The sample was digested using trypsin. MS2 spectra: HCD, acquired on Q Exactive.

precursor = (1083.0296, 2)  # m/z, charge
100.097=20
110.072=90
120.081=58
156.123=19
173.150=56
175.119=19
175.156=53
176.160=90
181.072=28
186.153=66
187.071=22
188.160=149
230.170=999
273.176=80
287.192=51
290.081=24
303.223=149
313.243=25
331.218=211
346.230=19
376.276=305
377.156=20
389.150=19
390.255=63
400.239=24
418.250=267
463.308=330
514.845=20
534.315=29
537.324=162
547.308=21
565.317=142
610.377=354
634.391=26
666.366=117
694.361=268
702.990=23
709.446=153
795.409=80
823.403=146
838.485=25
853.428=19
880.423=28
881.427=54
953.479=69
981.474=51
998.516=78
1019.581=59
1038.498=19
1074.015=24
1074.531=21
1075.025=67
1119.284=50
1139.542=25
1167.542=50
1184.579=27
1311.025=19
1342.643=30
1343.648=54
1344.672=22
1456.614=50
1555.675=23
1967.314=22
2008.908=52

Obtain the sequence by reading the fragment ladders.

Precursor (2+) at m/z 1083.0296: neutral mass 2164.045 Da.

Stepping through the y ions from the C-terminus, beginning from water plus a proton (19.018):
y1 376.276: +357.258 = K(+229.16)
y2 463.308: +87.032 = S
y3 610.377: +147.069 = F
y4 709.446: +99.069 = V
y5 838.485: +129.039 = E
y6 998.516: +160.031 = C(+57.02)
y? 1184.579: +186.063 = a gap that fits W, or A + D, or E + G (order open)
y? 1342.643: +158.064 = a gap that fits A + S, or G + T (order open)
Last y ion to whole peptide (MH+): 822.41 = an unassigned stretch

b ladder as read from the N-terminus, with a proton (1.007) as the base:
b1 331.218: +330.211 = T with the terminal +229.16
b2 418.250: +87.032 = S
b3 565.317: +147.067 = F
b4 694.361: +129.044 = E
b5 823.403: +129.042 = E
b6 880.423: +57.020 = G
b7 981.474: +101.051 = T
b8 1038.498: +57.024 = G
b9 1167.542: +129.044 = E
b11 1456.614: +289.072 = a gap that fits C(+57.02) + E (order open)
b12 1555.675: +99.061 = V
The gap from the last b ion to the whole peptide (MH+, less water) is 591.37, which corresponds to an unassigned stretch

The peptide assignment is [TMT6plex]-TSFEEGTGEC[Carbamidomethyl]EVFSK[TMT6plex], for which the calculated mass is 2164.040 Da.

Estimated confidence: 0.99
Assigned peaks: 376.276 (y1), 463.308 (y2), 610.377 (y3), 709.446 (y4), 838.485 (y5), 998.516 (y6), 1184.579 (y8), 1342.643 (y10), 331.218 (b1), 418.250 (b2), 565.317 (b3), 694.361 (b4), 823.403 (b5), 880.423 (b6), 981.474 (b7), 1038.498 (b8), 1167.542 (b9), 1456.614 (b11), 1555.675 (b12), 400.239 (b2-H2O), 547.308 (b3-H2O), 303.223 (a1), 390.255 (a2), 537.324 (a3), 666.366 (a4), 795.409 (a5), 953.479 (a7), 1139.542 (a9), 1074.015 (prec-H2O 2+), 187.071 (int(EG)), 290.081 (int(EC[Carbamidomethyl])), 389.150 (int(C[Carbamidomethyl]EV)), 120.081 (immonium F), 230.170 (whole tag)